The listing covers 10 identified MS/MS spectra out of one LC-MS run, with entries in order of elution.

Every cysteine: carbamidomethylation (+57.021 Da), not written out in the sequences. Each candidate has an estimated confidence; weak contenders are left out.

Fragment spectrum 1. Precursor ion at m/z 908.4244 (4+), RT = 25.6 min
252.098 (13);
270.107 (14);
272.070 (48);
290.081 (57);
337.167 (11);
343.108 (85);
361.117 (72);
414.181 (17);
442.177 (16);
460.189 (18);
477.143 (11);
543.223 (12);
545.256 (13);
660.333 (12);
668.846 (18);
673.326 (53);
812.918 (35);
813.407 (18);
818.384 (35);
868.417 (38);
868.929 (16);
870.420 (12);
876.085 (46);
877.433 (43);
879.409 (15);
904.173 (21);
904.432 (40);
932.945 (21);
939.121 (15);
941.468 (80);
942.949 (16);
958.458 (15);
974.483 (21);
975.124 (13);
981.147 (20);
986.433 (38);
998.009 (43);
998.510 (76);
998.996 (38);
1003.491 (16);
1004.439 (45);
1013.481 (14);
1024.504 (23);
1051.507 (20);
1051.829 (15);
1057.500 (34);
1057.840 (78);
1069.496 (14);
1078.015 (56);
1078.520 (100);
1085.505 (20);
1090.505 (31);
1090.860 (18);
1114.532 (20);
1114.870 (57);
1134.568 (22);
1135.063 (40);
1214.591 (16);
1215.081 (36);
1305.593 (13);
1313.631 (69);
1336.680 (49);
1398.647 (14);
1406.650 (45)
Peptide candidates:
  ECAVTEKGEPTCLCIEQCKPHKRPVCGSNGK picked at isotope +1 | high
Peaks accounted for: {"y9": 974.483, "y12": 1336.680, "y12++": 668.846, "y14++": 812.918, "y16++": 941.468, "y17++": 998.009, "y18++": 1078.015, "y19++": 1134.568, "y20++": 1214.591, "y22++": 1313.631, "y22+++": 876.085, "y27+++": 1057.500, "b2": 290.081, "b3": 361.117, "b4": 460.189, "b7": 818.384, "b9": 1004.439, "b23++": 1406.650, "b25+++": 1003.491, "y12-NH3++": 660.333, "y15-NH3++": 868.417, "y16-NH3++": 932.945, "y18-NH3++": 1069.496, "b2-H2O": 272.070, "b3-H2O": 343.108, "b4-H2O": 442.177, "b5-H2O": 543.223, "b9-H2O": 986.433, "int PVCG": 414.181, "y17++ 13C": 998.510, "y27+++ 13C": 1057.840, "y18++ 13C": 1078.520, "y19++ 13C": 1135.063}

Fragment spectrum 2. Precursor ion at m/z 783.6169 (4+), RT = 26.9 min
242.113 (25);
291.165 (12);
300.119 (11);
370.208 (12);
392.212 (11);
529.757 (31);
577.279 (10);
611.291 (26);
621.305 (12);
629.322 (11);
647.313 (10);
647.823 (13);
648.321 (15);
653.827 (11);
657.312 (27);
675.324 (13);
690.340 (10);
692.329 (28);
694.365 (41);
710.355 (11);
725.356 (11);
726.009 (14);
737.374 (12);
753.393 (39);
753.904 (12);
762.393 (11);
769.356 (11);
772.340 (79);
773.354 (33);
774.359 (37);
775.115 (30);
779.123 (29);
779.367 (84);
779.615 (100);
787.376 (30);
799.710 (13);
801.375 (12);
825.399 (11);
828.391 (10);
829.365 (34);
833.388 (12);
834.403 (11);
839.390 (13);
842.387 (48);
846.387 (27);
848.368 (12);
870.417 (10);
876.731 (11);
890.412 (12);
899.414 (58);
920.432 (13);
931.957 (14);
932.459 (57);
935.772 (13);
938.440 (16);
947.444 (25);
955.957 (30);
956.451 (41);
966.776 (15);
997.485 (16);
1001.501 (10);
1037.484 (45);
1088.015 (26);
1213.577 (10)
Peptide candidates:
  RPVCGSN[Deamidated]GKTYLNHCELHRDACLTGSK | high
Peaks accounted for: {"y3": 291.165, "y4": 392.212, "y11++": 629.322, "y14++": 842.387, "y15++": 899.414, "y16++": 955.957, "y17++": 1037.484, "y18++": 1088.015, "y20+++": 787.376, "b6": 657.312, "b7": 772.340, "b8": 829.365, "b10++": 529.757, "b11++": 611.291, "b25+++": 966.776, "y6-H2O": 647.313, "y8-H2O": 833.388, "y15-H2O++": 890.412, "y16-NH3++": 947.444, "parent-H2O++++": 779.123, "parent-NH3++++": 779.367, "parent-NH3++++ 13C": 779.615, "y16++ 13C": 956.451}

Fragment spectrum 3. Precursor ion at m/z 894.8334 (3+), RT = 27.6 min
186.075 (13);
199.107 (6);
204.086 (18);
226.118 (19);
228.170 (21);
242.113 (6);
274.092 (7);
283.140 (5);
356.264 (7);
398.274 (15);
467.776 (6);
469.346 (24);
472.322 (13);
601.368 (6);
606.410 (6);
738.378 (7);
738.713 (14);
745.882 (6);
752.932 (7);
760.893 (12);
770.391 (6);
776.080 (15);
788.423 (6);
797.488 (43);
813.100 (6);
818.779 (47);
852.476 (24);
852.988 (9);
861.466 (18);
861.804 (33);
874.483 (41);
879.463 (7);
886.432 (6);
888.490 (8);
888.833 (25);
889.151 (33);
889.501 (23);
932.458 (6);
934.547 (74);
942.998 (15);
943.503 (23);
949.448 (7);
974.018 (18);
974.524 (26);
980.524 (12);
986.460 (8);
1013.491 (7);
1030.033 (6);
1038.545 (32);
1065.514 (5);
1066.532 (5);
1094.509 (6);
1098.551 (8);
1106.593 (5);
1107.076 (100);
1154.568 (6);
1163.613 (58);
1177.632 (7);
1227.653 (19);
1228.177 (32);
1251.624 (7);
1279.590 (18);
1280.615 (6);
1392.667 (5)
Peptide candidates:
  VKKIHENEKRLEAGDHPVELLAR picked at isotope +1 | high
Peaks accounted for: {"y4": 472.322, "y5": 601.368, "y7": 797.488, "y8": 934.547, "y8++": 467.776, "y10": 1106.593, "y11": 1177.632, "y14++": 788.423, "y15++": 852.476, "y17++": 974.018, "y18++": 1038.545, "y19++": 1107.076, "y20++": 1163.613, "y20+++": 776.080, "y21++": 1227.653, "y21+++": 818.779, "b2": 228.170, "b3": 356.264, "b4": 469.346, "b5": 606.410, "b12++": 752.932, "b15++": 874.483, "b16++": 942.998, "y18-NH3++": 1030.033, "y19-NH3++": 1098.551, "parent-H2O+++": 888.490, "parent-NH3+++": 888.833, "b16++ 13C": 943.503, "y17++ 13C": 974.524}

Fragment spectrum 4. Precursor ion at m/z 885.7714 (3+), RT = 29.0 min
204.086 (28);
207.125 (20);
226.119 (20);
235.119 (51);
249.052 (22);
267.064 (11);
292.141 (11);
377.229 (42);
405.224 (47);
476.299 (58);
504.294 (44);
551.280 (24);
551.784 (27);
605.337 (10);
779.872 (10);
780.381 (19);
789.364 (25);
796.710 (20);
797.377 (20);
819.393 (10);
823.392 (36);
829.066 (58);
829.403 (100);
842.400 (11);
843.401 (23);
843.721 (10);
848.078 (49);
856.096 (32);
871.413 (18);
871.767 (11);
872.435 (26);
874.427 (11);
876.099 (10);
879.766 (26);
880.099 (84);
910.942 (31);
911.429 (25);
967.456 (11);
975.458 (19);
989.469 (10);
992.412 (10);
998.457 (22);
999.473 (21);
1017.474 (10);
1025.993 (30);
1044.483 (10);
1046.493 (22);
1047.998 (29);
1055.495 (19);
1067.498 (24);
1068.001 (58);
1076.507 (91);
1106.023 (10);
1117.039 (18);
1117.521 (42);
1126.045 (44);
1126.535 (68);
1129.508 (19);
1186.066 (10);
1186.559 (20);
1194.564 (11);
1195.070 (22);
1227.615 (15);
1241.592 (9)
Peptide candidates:
  LGPHVTTEYVGPSSERRPEVCER | high
Peaks accounted for: {"y6": 789.364, "y8++": 551.280, "y13++": 779.872, "y14++": 829.403, "y15++": 910.942, "y16++": 975.458, "y17++": 1025.993, "y18++": 1076.507, "y19++": 1126.045, "y20++": 1194.564, "y20+++": 796.710, "y21+++": 829.066, "y22+++": 848.078, "b4": 405.224, "b5": 504.294, "b6": 605.337, "y17-NH3++": 1017.474, "y18-H2O++": 1067.498, "y18-NH3++": 1068.001, "y19-H2O++": 1117.039, "y19-NH3++": 1117.521, "y20-NH3++": 1186.066, "a4": 377.229, "a5": 476.299, "parent-H2O+++": 879.766, "parent-NH3+++": 880.099, "int PH-CO": 207.125, "int PH": 235.119, "int GPH": 292.141, "y8++ 13C": 551.784, "y20-NH3++ 13C": 1186.559, "y20++ 13C": 1195.070}

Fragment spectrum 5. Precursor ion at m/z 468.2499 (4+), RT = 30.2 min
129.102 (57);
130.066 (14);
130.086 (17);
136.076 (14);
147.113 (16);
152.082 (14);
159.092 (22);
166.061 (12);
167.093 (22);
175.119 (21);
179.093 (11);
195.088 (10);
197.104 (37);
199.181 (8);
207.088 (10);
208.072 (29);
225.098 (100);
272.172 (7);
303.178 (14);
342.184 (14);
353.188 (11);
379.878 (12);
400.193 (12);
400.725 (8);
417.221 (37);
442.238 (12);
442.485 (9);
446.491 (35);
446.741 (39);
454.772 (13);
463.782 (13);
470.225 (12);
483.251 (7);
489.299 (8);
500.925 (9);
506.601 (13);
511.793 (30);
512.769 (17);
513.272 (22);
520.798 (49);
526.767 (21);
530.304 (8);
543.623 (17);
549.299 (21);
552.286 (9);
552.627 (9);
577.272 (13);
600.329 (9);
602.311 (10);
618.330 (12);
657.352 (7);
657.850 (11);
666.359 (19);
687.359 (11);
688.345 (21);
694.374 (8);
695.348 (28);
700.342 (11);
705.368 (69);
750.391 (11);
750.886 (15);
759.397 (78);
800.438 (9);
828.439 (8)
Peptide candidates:
  SHKWDRELISERWK | very high
Peaks accounted for: {"y1": 147.113, "y4": 618.330, "y5": 705.368, "y10++": 666.359, "y11++": 759.397, "y11+++": 506.601, "y12+++": 549.299, "y13++++": 446.491, "b2": 225.098, "b7++": 470.225, "b8++": 526.767, "b12+++": 513.272, "y1-H2O": 129.102, "y1-NH3": 130.086, "y4-H2O": 600.329, "y5-H2O": 687.359, "y5-NH3": 688.345, "y6-H2O": 800.438, "y6-H2O++": 400.725, "y10-H2O++": 657.352, "y10-NH3++": 657.850, "y11-H2O++": 750.391, "y11-NH3++": 750.886, "b2-H2O": 207.088, "a2": 197.104, "imm. W": 159.092, "y13++++ 13C": 446.741}

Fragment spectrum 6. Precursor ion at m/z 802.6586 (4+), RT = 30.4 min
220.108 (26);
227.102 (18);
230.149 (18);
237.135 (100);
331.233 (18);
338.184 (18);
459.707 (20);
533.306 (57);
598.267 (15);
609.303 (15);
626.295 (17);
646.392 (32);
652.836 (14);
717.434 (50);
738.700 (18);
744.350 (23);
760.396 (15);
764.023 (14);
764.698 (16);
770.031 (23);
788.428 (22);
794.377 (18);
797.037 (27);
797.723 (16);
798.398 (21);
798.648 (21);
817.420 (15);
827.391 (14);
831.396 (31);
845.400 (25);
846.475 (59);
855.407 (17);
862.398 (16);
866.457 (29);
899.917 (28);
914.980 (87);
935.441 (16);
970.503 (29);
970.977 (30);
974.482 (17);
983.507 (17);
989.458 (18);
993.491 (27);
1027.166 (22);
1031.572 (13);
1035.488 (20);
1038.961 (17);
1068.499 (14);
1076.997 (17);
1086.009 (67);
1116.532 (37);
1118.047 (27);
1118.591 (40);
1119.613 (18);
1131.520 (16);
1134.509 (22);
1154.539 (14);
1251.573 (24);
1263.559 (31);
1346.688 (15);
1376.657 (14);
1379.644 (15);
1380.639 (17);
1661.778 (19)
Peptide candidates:
  KTGGSSPETKYDQPPKCDISGKEAISALSR | high
Peaks accounted for: {"y5": 533.306, "y6": 646.392, "y7": 717.434, "y8": 846.475, "y10": 1031.572, "y16++": 866.457, "y17++": 914.980, "y20++": 1118.047, "y27+++": 974.482, "y28+++": 993.491, "y29+++": 1027.166, "b2": 230.149, "b8": 744.350, "b9": 845.400, "b12": 1251.573, "b12++": 626.295, "b13": 1379.644, "y18-NH3++": 970.503, "b9-H2O": 827.391, "parent-NH3++++": 798.398, "int PPKCD": 598.267, "parent-NH3++++ 13C": 798.648, "b13 13C": 1380.639}

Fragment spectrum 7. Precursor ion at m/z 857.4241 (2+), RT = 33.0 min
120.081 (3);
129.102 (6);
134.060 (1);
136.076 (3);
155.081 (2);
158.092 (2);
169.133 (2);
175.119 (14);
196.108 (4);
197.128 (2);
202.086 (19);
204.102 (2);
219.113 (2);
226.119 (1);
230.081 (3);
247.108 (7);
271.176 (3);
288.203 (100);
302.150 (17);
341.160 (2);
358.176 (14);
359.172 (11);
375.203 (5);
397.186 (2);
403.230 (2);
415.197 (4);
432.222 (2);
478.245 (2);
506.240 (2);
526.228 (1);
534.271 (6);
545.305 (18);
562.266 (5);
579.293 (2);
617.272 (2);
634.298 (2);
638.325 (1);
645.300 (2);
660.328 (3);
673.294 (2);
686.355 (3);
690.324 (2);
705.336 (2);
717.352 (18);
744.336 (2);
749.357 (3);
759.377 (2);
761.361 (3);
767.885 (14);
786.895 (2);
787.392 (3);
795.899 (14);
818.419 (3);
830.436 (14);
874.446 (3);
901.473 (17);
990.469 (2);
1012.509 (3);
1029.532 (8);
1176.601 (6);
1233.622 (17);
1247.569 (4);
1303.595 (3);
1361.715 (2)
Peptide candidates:
  [Acetyl]-M[Oxidation]YKGFQALGDAADIR | high
Peaks accounted for: {"y1": 175.119, "y2": 288.203, "y3": 403.230, "y5": 545.305, "y6": 660.328, "y7": 717.352, "y8": 830.436, "y9": 901.473, "y10": 1029.532, "y11": 1176.601, "y12": 1233.622, "y13": 1361.715, "y1-NH3": 158.092, "y2-NH3": 271.176, "y10-NH3": 1012.509, "b6-CH4SO": 749.357, "b14-H2O++": 761.361, "imm. F": 120.081, "imm. Y": 136.076}

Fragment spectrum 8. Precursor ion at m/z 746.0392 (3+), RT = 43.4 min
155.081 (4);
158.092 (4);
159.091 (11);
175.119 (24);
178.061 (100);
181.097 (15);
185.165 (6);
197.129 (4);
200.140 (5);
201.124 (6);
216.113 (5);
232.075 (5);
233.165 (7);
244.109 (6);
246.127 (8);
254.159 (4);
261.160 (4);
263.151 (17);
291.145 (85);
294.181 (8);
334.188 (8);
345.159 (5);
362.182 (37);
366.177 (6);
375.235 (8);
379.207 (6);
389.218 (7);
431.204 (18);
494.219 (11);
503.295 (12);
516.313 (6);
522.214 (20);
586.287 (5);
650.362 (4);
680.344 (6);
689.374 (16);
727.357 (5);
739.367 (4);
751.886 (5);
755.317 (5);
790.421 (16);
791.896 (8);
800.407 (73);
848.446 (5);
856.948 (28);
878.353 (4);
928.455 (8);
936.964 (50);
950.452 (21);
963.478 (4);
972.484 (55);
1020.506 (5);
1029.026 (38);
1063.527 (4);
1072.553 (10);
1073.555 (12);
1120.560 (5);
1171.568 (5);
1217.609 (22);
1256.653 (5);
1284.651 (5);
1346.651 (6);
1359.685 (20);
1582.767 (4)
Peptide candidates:
  [Acetyl]-HLACLPREPGLCTWQSLR | very high
Peaks accounted for: {"y1": 175.119, "y3": 375.235, "y4": 503.295, "y5": 689.374, "y6": 790.421, "y7": 950.452, "y8": 1063.527, "y9": 1120.560, "y10": 1217.609, "y11": 1346.651, "y12++": 751.886, "y13++": 800.407, "y14++": 856.948, "y15++": 936.964, "y16++": 972.484, "y17++": 1029.026, "y1-NH3": 158.092, "y13-NH3": 1582.767, "y13-NH3++": 791.896, "y15-NH3++": 928.455, "y16-H2O++": 963.478, "y17-NH3++": 1020.506, "int PG": 155.081, "int SL": 201.124, "int AC": 232.075, "int PR": 254.159, "int LAC": 345.159, "int PREPGL": 650.362, "imm. W": 159.091}

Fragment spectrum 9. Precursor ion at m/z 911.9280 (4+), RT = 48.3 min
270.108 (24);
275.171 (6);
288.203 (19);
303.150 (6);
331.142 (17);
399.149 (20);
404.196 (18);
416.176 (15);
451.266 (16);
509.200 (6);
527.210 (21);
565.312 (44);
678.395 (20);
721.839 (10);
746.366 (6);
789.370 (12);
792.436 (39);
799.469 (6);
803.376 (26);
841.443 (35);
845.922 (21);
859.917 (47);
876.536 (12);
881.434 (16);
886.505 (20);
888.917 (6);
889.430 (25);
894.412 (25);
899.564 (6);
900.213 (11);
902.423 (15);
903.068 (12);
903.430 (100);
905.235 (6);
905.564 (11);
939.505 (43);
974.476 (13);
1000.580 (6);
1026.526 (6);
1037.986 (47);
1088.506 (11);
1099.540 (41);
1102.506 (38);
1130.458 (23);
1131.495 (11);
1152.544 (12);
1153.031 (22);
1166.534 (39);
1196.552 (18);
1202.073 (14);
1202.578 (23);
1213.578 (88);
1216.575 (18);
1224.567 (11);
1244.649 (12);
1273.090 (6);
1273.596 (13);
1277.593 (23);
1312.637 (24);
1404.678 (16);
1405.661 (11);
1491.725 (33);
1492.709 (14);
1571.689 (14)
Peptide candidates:
  RNIWRDPALCCYLSPGDEQVNCFNINYLR picked at isotope +1 | high
Peaks accounted for: {"y2": 288.203, "y3": 451.266, "y4": 565.312, "y5": 678.395, "y6": 792.436, "y7": 939.505, "y8": 1099.540, "y9": 1213.578, "y10": 1312.637, "b6": 841.443, "b11++": 721.839, "b12++": 803.376, "b13++": 859.917, "b14++": 903.430, "b17++": 1037.986, "b18++": 1102.506, "b19++": 1166.534, "b21++": 1273.090, "y9-NH3": 1196.552, "int PGD": 270.108, "int PGDE": 399.149, "int PGDEQ": 527.210, "b21++ 13C": 1273.596}

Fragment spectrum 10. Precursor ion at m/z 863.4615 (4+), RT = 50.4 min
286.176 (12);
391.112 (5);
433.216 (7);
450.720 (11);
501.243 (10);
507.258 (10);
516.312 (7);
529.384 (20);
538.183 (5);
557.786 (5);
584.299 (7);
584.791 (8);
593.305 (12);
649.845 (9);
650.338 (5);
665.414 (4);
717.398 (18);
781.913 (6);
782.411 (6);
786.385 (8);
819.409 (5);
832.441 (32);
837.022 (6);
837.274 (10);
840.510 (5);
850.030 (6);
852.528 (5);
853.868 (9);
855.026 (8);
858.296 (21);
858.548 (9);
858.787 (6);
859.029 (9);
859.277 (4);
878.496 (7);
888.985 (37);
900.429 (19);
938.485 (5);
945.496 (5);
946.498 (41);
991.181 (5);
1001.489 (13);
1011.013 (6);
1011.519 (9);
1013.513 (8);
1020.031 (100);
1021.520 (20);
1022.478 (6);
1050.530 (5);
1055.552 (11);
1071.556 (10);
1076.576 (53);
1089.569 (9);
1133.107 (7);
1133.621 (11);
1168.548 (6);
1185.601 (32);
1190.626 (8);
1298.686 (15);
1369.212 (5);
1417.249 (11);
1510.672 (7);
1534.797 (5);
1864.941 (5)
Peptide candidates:
  AITPPHPASQANIIFDITEGNLRDSFDIIKR picked at isotope +1 | high
Peaks accounted for: {"y4": 529.384, "y12++": 717.398, "y13++": 781.913, "y14++": 832.441, "y15++": 888.985, "y16++": 946.498, "y17++": 1020.031, "y18++": 1076.576, "y19++": 1133.107, "y25++": 1417.249, "y28+++": 1055.552, "b3": 286.176, "b11": 1071.556, "b12": 1185.601, "b12++": 593.305, "b13": 1298.686, "b13++": 649.845, "y17-NH3++": 1011.519, "b12-H2O++": 584.299, "b12-NH3++": 584.791, "int TPPH": 433.216, "y13++ 13C": 782.411}

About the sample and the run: Sample from Homo sapiens. The study tests a serum- and albumin-free culture approach for adipose-derived stem cells (ASCs) and uses it to assess how hypoxia changes the ASC proteome. ASCs from three donors were preconditioned for 24 h at 20 % or 1 % oxygen. Conditioned medium was split into a secretome (>30 kDa) and a peptidome (3–30 kDa) fraction, cell lysates gave the proteome, and each was measured in four biological replicates by label-free LC-MS/MS. The sample: strain: primary adipose-derived stem cells; medium: StemPro E8 serum- and albumin-free medium; time: 24 h preconditioning; method: nanoUPLC C18 reversed phase, Q Exactive Plus, positive mode, label-free. Protein cleavage by trypsin. Ions fragmented via HCD.